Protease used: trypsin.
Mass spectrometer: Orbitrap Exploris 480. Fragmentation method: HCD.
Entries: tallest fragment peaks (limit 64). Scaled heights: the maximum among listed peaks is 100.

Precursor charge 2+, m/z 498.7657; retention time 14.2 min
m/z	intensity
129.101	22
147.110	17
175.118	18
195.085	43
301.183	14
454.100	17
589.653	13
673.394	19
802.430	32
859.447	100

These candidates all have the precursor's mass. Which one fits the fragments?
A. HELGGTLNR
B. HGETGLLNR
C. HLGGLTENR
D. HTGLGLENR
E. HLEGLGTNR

The answer is HGETGLLNR, option B.

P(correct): 0.99
Assignments:
  175.118 y1
  195.085 b2
  673.394 y6
  802.430 y7
  859.447 y8